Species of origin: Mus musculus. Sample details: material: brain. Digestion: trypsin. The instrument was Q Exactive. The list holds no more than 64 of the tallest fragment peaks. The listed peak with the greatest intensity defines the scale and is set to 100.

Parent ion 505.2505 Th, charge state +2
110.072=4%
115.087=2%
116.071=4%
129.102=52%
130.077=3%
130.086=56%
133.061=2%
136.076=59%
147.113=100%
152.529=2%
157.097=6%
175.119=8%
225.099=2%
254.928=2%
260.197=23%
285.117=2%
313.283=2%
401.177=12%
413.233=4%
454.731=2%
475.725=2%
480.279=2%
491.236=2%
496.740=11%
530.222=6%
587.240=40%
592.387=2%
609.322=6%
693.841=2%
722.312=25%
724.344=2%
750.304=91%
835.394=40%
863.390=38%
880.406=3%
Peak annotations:
  147.113 y1+ +K
  260.197 y2+ +I
  480.279 y4+ +GY
  609.322 y5+ +E
  724.344 y6+ +D
  401.177 b3+ +RED
  530.222 b4+ +E
  587.240 b5+ +G
  750.304 b6+ +Y
  863.390 b7+ +I
  129.102 y1-H2O+
  130.086 y1-NH3+
  835.394 y7-H2O+
  285.117 b5-H2O++
  722.312 a6+
  496.740 p-NH3++
  136.076 imm(Y)
Hits:
  REDEGYIK - 99%
Calculated mass: 1008.4876 Da | Precursor error: -1.2 ppm | Backbone bonds with an ion: 6 of 7 | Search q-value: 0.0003 | From protein: Potassium voltage-gated channel subfamily A member 2 (Kcna2, P63141) | Protein's organism: Mus musculus | Precursor neutral mass: 1008.486 Da | Peptide ends: one end was not made by the enzyme